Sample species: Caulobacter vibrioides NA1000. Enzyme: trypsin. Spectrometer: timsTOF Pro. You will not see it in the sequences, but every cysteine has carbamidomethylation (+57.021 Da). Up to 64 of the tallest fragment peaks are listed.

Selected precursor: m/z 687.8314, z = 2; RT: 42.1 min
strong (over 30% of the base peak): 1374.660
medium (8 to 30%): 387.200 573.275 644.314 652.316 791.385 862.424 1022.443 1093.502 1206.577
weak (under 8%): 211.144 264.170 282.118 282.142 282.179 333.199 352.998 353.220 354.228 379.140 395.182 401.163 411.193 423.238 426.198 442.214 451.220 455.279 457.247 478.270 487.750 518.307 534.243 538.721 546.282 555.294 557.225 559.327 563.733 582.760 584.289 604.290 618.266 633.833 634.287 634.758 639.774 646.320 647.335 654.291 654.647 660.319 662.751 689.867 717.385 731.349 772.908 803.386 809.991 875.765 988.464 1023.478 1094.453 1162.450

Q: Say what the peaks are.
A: 387.200 [y3] | 573.275 [y4] | 644.314 [y5] | 791.385 [y6] | 862.424 [y7] | 1022.443 [y8] | 1093.502 [y9] | 1206.577 [y10] | 652.316 [y11++] | 282.179 [b3] | 353.220 [b4] | 584.289 [b6] | 731.349 [b7] | 988.464 [b9] | 264.170 [b3-H2O] | 1374.660 [precursor] | 211.144 [int. PI] | 442.214 [int. PIAC] | 660.319 [int. PIACAF]

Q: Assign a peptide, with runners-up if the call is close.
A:
- APIACAFAWPDR (99%)

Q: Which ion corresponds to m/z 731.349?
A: The peak at m/z 731.349 is b7: the first 7 residues (APIACAF), charge 1+.